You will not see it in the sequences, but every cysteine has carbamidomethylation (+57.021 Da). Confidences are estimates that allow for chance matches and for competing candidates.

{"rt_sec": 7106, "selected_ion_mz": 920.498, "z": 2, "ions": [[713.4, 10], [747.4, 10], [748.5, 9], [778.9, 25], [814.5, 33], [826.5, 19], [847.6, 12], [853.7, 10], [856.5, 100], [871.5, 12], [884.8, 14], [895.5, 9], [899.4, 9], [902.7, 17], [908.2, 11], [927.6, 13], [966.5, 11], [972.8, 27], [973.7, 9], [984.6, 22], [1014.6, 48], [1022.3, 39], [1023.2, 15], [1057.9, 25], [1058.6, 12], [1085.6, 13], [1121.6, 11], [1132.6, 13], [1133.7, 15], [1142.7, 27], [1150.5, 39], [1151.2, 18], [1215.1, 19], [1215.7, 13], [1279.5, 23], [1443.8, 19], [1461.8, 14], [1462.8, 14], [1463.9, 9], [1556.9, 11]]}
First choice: VIAID[Dehydrated]GFGASAPGDLVVEK, 35%
Neutral mass: 1838.981 Da
Identified fragments:
m/z 856.5: y8+
m/z 1014.6: y10+
m/z 814.5: y17++
m/z 1142.7: y12+
m/z 984.6: b11+
m/z 826.5: b9+
m/z 1443.8: y15+
m/z 927.6: y9+
m/z 1085.6: y11+
m/z 1556.9: y16+
m/z 895.5: b10-H2O+

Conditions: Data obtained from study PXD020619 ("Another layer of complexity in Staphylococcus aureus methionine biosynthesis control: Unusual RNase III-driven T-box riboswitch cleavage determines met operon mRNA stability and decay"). The analysed material came from Staphylococcus aureus subsp. aureus str. Newman. The sample: strain: Newman; material: cells; medium: chemically defined medium without methionine; treatment: methionine addition after methionine deprivation; dose: 10 mM methionine; time: 60 min after methionine addition; method: Orbitrap Elite, label-free. The proteins had been digested by trypsin. Spectra were acquired by CID fragmentation. Low-resolution MS/MS; allow 0.5 m/z on fragment masses.